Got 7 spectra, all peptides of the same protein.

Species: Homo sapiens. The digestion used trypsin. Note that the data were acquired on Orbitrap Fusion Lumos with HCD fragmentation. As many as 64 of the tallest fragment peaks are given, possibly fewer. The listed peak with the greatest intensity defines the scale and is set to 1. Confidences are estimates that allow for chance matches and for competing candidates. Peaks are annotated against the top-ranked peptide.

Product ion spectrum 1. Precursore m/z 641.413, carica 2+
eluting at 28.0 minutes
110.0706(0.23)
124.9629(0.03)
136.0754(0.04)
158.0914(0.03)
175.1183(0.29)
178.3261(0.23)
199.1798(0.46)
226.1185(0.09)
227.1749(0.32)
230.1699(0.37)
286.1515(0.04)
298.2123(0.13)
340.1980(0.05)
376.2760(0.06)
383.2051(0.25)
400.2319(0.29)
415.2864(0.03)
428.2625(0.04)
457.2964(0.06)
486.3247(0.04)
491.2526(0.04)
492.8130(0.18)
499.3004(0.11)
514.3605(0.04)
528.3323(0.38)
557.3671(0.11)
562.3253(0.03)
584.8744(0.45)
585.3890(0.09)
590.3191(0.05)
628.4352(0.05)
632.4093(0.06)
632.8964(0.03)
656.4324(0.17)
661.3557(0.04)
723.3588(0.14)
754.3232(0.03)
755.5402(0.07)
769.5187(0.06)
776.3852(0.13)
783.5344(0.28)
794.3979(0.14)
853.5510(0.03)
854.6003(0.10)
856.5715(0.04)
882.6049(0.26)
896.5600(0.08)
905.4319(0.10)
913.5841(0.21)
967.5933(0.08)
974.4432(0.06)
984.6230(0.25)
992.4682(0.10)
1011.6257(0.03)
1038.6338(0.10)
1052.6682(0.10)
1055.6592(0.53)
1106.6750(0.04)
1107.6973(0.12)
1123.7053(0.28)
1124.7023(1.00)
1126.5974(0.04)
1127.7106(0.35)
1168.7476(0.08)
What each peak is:
175.1183	y(1) +R
400.2319	y(3) +PQ
499.3004	y(4) +V
856.5715	y(5) +K[TMT6plex]
913.5841	y(6) +G
457.2964	y(6)(2+)
984.6230	y(7) +A
492.8130	y(7)(2+)
1055.6592	y(8) +A
528.3323	y(8)(2+)
1168.7476	y(9) +L
584.8744	y(9)(2+)
227.1749	b(2) +LL
298.2123	b(3) +A
783.5344	b(6) +AGK[TMT6plex]
882.6049	b(7) +V
1107.6973	b(9) +PQ
158.0914	y(1)-17
286.1515	y(2)-17
383.2051	y(3)-17
896.5600	y(6)-17
967.5933	y(7)-17
1038.6338	y(8)-17
199.1798	a(2)
755.5402	a(6)
632.4093	precursor-18(2+)
632.8964	precursor-17(2+)
226.1185	internal PQ
415.2864	internal GK[TMT6plex]
486.3247	internal AGK[TMT6plex]
514.3605	internal GK[TMT6plex]V
557.3671	internal AAGK[TMT6plex]
230.1699	whole tag
Sequence: LLAAGK[TMT6plex]VPQR
Probability correct: 99%

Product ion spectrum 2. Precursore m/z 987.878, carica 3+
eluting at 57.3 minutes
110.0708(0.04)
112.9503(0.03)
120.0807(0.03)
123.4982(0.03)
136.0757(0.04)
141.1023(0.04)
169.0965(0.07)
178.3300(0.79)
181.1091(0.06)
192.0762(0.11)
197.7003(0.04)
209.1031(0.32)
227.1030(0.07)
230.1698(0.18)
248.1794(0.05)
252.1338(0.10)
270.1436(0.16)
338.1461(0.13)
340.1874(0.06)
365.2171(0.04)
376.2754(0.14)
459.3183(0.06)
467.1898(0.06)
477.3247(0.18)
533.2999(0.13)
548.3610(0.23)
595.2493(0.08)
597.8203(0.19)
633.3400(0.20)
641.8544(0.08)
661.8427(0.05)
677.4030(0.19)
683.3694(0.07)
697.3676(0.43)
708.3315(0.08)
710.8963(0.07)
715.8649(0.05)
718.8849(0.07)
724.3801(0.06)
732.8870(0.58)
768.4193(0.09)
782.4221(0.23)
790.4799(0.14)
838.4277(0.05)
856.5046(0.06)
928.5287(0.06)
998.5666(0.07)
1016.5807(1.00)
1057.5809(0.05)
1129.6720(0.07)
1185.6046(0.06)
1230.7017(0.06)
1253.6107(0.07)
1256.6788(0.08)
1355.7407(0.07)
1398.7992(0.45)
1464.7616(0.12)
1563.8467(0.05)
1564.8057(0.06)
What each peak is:
376.2754	y(1) +K[TMT6plex]
477.3247	y(2) +T
548.3610	y(3) +A
677.4030	y(4) +E
790.4799	y(5) +L
1016.5807	y(7) +PE
1129.6720	y(8) +L
1230.7017	y(9) +T
1398.7992	y(11) +PA
209.1031	b(2) +AH
338.1461	b(3) +E
467.1898	b(4) +E
595.2493	b(5) +Q
708.3315	b(6) +L
533.2999	b(7)(2+) +K[TMT6plex]
597.8203	b(8)(2+) +E
633.3400	b(9)(2+) +A
697.3676	b(10)(2+) +Q
1464.7616	b(11) +A
732.8870	b(11)(2+)
1563.8467	b(12) +V
782.4221	b(12)(2+)
459.3183	y(2)-18
998.5666	y(7)-18
724.3801	b(11)-17(2+)
181.1091	a(2)
141.1023	internal PA-28
169.0965	internal PA
227.1030	internal PE
252.1338	internal PAT-18
270.1436	internal PAT
340.1874	internal LPE
110.0708	imm(H)
230.1698	whole tag
Sequence: AHEEQLK[TMT6plex]EAQAVPATLPELEATK[TMT6plex]
Probability correct: 99%

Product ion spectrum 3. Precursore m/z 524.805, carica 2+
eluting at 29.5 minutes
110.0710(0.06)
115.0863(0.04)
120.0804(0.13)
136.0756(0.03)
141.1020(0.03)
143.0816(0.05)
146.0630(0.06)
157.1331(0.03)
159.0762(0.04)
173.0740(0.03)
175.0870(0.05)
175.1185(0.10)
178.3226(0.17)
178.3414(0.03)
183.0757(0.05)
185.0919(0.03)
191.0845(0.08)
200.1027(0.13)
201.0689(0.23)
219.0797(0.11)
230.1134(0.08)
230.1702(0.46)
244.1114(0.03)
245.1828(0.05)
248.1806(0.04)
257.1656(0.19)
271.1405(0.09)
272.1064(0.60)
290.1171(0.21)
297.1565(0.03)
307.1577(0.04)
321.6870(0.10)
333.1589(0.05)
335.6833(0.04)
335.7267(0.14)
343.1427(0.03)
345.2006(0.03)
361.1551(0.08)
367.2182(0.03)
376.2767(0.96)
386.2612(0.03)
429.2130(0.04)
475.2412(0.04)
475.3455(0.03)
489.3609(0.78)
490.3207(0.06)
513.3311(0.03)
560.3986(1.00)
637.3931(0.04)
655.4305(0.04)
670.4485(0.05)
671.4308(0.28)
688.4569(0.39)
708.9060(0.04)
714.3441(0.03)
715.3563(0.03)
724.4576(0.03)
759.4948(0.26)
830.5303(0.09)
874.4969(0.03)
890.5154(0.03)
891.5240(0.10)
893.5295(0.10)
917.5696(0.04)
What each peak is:
376.2767	y(1) +K[TMT6plex]
489.3609	y(2) +L
560.3986	y(3) +A
688.4569	y(4) +Q
759.4948	y(5) +A
830.5303	y(6) +A
917.5696	y(7) +S
219.0797	b(2) +MS
290.1171	b(3) +A
361.1551	b(4) +A
670.4485	y(4)-18
671.4308	y(4)-17
201.0689	b(2)-18
272.1064	b(3)-18
343.1427	b(4)-18
191.0845	a(2)
333.1589	a(4)
115.0863	internal AA-28
143.0816	internal AA
159.0762	internal SA
200.1027	internal AQ
230.1134	internal SAA
271.1405	internal AAQ
230.1702	whole tag
Sequence: MSAAQALK[TMT6plex]
Probability correct: 99%

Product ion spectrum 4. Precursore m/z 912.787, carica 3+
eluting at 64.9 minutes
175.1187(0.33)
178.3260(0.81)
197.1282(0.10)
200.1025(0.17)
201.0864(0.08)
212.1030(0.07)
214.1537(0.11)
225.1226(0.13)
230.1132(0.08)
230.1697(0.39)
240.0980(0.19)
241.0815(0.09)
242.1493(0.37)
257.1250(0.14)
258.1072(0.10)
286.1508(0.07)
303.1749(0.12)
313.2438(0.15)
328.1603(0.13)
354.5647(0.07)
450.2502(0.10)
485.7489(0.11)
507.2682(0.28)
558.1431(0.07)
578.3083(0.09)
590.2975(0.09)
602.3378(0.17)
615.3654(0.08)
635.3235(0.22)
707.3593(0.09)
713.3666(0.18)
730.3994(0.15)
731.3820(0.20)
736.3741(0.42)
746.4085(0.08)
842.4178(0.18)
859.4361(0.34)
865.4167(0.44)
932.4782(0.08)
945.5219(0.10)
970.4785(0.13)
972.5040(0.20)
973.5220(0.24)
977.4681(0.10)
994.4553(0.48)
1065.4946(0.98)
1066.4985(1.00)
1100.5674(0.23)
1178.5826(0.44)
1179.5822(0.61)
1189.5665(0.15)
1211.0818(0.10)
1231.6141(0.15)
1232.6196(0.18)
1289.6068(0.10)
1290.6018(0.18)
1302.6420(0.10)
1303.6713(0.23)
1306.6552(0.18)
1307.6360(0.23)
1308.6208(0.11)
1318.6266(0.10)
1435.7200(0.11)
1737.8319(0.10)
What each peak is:
175.1187	y(1) +R
303.1749	y(2) +Q
450.2502	y(3) +F
507.2682	y(4) +G
635.3235	y(5) +Q
736.3741	y(6) +T
865.4167	y(7) +E
994.4553	y(8) +E
1065.4946	y(9) +A
1178.5826	y(10) +L
1306.6552	y(11) +Q
242.1493	b(2) +LQ
972.5040	b(6)
1100.5674	b(7) +Q
1231.6141	b(8) +M
1302.6420	b(9) +A
286.1508	y(2)-17
1289.6068	y(11)-17
225.1226	b(2)-17
707.3593	b(10)-17(2+)
214.1537	a(2)
200.1025	internal AQ
201.0864	internal AE
212.1030	internal TQ-18
230.1132	internal TQ
240.0980	internal QE-18
257.1250	internal QQ
258.1072	internal QE
328.1603	internal AQQ
602.3378	internal EDK[TMT6plex]
615.3654	internal K[TMT6plex]EQ
746.4085	internal K[TMT6plex]EQM
230.1697	whole tag
1066.4985	y(9) M+1
1179.5822	y(10) M+1
1232.6196	b(8) M+1
Sequence: LQEDK[TMT6plex]EQMAQQLAEETQGFQR
Probability correct: 99%

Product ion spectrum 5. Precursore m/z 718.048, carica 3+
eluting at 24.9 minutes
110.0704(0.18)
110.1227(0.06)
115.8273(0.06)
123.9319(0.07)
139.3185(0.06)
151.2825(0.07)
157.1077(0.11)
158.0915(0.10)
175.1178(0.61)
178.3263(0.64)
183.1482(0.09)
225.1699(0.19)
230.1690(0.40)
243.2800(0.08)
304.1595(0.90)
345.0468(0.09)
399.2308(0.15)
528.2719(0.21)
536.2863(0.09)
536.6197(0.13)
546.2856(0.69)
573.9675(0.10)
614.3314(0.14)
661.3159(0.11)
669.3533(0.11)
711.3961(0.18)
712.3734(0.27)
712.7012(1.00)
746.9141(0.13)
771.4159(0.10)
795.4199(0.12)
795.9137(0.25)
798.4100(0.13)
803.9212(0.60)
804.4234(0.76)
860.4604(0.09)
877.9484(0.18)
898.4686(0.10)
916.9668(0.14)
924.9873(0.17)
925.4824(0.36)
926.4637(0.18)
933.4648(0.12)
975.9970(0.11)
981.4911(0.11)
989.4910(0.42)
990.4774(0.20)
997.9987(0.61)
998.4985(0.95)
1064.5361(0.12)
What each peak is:
175.1178	y(1) +R
304.1595	y(2) +E
546.2856	y(4) +IE
661.3159	y(5) +D
998.4985	y(15)(2+)
399.2308	b(3) +RLE
528.2719	b(4) +E
798.4100	b(7) +QAA
926.4637	b(8) +Q
803.9212	b(12)(2+)
860.4604	b(13)(2+) +I
924.9873	b(14)(2+) +E
989.4910	b(15)(2+) +E
157.1077	y(1)-18
158.0915	y(1)-17
669.3533	y(9)-17(2+)
804.4234	y(12)-17(2+)
933.4648	y(14)-17(2+)
795.4199	b(12)-17(2+)
898.4686	a(8)
712.3734	precursor-17(3+)
110.0704	imm(H)
230.1690	whole tag
925.4824	b(14)(2+) M+1
Sequence: RLEEQAAQHK[TMT6plex]ADIEER
Probability correct: 99%

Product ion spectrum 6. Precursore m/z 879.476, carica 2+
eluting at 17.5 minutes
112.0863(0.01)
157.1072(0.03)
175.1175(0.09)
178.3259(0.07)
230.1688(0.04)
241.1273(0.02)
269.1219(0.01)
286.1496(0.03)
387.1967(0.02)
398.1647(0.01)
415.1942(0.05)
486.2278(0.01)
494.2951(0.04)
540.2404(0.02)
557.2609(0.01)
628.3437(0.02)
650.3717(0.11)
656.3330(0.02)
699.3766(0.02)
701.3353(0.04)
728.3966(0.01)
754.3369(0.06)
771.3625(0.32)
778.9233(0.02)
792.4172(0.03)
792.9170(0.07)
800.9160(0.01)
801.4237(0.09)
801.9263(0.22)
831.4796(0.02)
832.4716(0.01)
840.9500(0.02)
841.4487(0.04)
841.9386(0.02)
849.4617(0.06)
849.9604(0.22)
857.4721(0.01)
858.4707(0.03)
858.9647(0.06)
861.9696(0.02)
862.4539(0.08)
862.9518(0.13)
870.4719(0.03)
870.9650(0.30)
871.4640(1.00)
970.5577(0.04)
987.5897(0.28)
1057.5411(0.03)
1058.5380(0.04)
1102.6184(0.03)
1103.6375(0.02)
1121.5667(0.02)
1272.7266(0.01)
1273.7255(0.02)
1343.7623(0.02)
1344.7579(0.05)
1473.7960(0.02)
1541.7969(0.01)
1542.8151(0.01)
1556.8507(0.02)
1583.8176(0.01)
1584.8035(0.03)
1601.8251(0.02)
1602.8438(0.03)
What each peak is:
175.1175	y(1) +R
987.5897	y(6)
494.2951	y(6)(2+)
1102.6184	y(7) +D
1272.7266	y(9) +AV
1343.7623	y(10) +A
1601.8251	y(12) +EE
801.4237	y(12)(2+)
286.1496	b(2) +RE
415.1942	b(3) +E
486.2278	b(4) +A
557.2609	b(5) +A
656.3330	b(6) +V
771.3625	b(7) +D
1583.8176	b(12)
792.4172	b(12)(2+)
157.1072	y(1)-18
970.5577	y(6)-17
628.3437	y(9)-17(2+)
728.3966	y(11)-17(2+)
1584.8035	y(12)-17
792.9170	y(12)-17(2+)
269.1219	b(2)-17
398.1647	b(3)-17
540.2404	b(5)-17
754.3369	b(7)-17
387.1967	a(3)
870.4719	precursor-18(2+)
870.9650	precursor-17(2+)
112.0863	imm(R-17)
230.1688	whole tag
1273.7255	y(9) M+1
Sequence: REEAAVDAQQQK[TMT6plex]R
Probability correct: 99%

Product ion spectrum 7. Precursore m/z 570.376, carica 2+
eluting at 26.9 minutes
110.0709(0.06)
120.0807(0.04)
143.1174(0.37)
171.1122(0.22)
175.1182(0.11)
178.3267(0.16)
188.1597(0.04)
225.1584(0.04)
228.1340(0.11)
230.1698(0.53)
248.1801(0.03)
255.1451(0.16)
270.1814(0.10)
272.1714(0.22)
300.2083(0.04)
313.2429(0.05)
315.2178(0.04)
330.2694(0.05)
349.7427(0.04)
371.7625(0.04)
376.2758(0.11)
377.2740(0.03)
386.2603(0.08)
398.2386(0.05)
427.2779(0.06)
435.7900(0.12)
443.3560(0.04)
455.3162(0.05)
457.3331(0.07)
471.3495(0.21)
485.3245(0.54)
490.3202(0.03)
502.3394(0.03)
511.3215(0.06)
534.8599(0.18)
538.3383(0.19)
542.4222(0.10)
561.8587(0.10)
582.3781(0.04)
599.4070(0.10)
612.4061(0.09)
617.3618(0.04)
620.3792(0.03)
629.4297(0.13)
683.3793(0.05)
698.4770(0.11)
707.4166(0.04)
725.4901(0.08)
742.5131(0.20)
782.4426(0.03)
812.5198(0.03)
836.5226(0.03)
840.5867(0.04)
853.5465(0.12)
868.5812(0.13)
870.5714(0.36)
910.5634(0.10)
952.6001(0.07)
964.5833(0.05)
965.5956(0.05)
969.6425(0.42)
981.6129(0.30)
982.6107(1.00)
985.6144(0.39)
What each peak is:
175.1182	y(1) +R
272.1714	y(2) +P
629.4297	y(3) +K[TMT6plex]
742.5131	y(4) +L
371.7625	y(4)(2+)
870.5714	y(5) +Q
435.7900	y(5)(2+)
969.6425	y(6) +V
485.3245	y(6)(2+)
534.8599	y(7)(2+) +V
171.1122	b(2) +AV
270.1814	b(3) +V
398.2386	b(4) +Q
511.3215	b(5) +L
868.5812	b(6) +K[TMT6plex]
255.1451	y(2)-17
612.4061	y(3)-17
725.4901	y(4)-17
853.5465	y(5)-17
427.2779	y(5)-17(2+)
143.1174	a(2)
840.5867	a(6)
561.8587	precursor-17(2+)
228.1340	internal VQ
443.3560	internal LK[TMT6plex]-28
455.3162	internal K[TMT6plex]P
471.3495	internal LK[TMT6plex]
599.4070	internal QLK[TMT6plex]
698.4770	internal VQLK[TMT6plex]
230.1698	whole tag
Sequence: AVVQLK[TMT6plex]PR
Probability correct: 99%

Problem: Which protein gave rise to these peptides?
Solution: Plectin (PLEC, Q15149).